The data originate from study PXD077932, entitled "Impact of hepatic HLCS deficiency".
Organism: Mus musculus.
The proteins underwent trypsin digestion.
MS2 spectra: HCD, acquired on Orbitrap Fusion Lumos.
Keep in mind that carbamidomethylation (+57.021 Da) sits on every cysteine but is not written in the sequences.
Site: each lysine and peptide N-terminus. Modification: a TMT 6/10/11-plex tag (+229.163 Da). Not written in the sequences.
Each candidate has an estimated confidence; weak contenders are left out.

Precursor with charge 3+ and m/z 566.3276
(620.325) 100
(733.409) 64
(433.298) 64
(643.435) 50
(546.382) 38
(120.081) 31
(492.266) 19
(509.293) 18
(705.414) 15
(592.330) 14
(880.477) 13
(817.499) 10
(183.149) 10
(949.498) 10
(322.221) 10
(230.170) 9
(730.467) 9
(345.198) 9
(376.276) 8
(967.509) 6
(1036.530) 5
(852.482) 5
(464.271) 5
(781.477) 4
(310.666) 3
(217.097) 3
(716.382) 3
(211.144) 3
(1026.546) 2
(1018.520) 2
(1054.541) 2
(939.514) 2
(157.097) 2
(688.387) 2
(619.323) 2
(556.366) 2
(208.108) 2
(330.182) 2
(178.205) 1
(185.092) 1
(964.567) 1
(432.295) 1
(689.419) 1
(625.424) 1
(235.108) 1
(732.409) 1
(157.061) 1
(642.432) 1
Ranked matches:
* DFQLFSSPLGK [high]
Modifications: only the fixed ones
Calculated monoisotopic mass: 1695.9602 Da
Precursor mass error: +0.5 ppm
Share of listed intensity explained: 92%
Bond coverage: 10 of 10
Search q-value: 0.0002
Protein: Serotransferrin (Tf, Q921I1)
Taxon: Mus musculus
Neutral mass: 1695.961 Da
Fragment assignments:
- 376.276: y1
- 433.298: y2
- 546.382: y3
- 643.435: y4
- 322.221: y4²⁺
- 730.467: y5
- 817.499: y6
- 964.567: y7
- 345.198: b1
- 492.266: b2
- 620.325: b3
- 733.409: b4
- 880.477: b5
- 967.509: b6
- 1054.541: b7
- 625.424: y4-H2O
- 716.382: b4-NH3
- 949.498: b6-H2O
- 1036.530: b7-H2O
- 464.271: a2
- 592.330: a3
- 705.414: a4
- 852.482: a5
- 939.514: a6
- 1026.546: a7
- 157.097: internal SP-CO
- 183.149: internal PL-CO
- 185.092: internal SP
- 211.144: internal PL
- 217.097: internal FS-H2O
- 235.108: internal FS
- 120.081: imm. F
- 230.170: cleaved tag